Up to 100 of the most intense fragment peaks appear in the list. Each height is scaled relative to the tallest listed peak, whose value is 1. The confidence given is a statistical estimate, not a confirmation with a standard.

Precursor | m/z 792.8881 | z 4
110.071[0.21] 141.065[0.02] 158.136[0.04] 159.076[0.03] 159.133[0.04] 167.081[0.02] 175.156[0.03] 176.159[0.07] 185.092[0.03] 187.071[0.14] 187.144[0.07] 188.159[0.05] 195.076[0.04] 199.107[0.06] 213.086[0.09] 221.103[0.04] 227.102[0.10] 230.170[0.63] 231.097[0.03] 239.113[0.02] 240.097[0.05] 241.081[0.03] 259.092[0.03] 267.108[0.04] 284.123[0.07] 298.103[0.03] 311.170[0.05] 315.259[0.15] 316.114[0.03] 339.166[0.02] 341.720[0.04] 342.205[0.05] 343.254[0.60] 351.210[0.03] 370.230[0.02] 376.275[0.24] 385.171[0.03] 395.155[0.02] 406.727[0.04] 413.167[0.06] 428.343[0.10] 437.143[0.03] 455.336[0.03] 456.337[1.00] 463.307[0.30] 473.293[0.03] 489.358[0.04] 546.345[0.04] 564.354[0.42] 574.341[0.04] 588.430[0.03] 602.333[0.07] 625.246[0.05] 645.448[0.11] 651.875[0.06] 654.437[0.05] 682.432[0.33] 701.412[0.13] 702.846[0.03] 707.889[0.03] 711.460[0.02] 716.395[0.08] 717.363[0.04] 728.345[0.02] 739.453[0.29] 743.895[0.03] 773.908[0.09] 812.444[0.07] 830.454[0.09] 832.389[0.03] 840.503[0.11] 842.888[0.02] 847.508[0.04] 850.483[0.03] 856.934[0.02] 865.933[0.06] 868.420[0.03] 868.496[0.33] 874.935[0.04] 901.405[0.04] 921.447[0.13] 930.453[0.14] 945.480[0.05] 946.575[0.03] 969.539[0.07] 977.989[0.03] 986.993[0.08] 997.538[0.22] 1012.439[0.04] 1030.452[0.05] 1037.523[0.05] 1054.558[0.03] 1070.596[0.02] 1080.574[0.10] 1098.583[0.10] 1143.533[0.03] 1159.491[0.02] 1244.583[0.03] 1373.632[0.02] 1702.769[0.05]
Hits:
1) [+229.1629]-LLPEGEETLES[+79.9663]DDEK[+229.1629]DEHTSK[+229.1629], probability 0.99
PTMs: a TMT 6/10/11-plex tag on the N-terminus, phosphorylation on S11, a TMT 6/10/11-plex tag on K15 and a TMT 6/10/11-plex tag on K21 | Elemental formula: C123[13C]12H218N28[15N]3O53P | Error: -4.2 ppm | Bonds covered: 16 of 20 | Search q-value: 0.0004 | Protein match: UPF0690 protein C1orf52 (C1orf52, Q8N6N3) | Measured neutral mass: 3167.523 Da | Order not fixed by the main ion series: P3-E4, L9-D12
Peak identities: 110.071 imm H | 159.076 internal EG-CO | 187.071 internal EG | 199.107 internal PE-CO | 213.086 internal ET-H2O | 221.103 internal HT-H2O | 227.102 internal PE | 230.170 tag ion | 231.097 internal ET | 239.113 internal HT | 241.081 internal EE-H2O | 259.092 internal EE | 267.108 internal EH | 284.123 internal PEG | 298.103 internal EGE-H2O | 315.259 a1 | 316.114 internal EGE | 342.205 y4-H2O++ | 343.254 b1 | 351.210 y4++ | 376.275 y1 | 406.727 y5-H2O++ | 413.167 internal PEGE | 428.343 a2 | 456.337 b2 | 463.307 y2 | 473.293 internal K[+229.1629]D | 546.345 y3-H2O | 564.354 y3 | 602.333 internal DEK[+229.1629] | 651.875 y7++ | 654.437 a4 | 682.432 b4 | 701.412 y4 | 711.460 a5 | 716.395 y8++ | 717.363 internal DDEK[+229.1629] | 739.453 b5 | 773.908 y9++ | 812.444 y5-H2O | 830.454 y5 | 840.503 a6 | 850.483 b6-H2O | 865.933 y11-H3PO4++ | 868.496 b6 | 930.453 y12-H3PO4++ | 945.480 y6 | 969.539 a7 | 986.993 y13-H3PO4++ | 997.538 b7 | 1037.523 y14-H3PO4++ | 1070.596 a8 | 1080.574 b8-H2O | 1098.583 b8

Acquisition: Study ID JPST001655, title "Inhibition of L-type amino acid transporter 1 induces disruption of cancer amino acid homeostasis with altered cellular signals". The sample was prepared from Homo sapiens. Recorded for this sample: material: biliary tract cancer cells; strain: KKU-055; time: 30 min; extract: Fe(III)-IMAC phosphopeptide enrichment. The digest was prepared with trypsin. Tandem mass spectra were obtained on Q Exactive.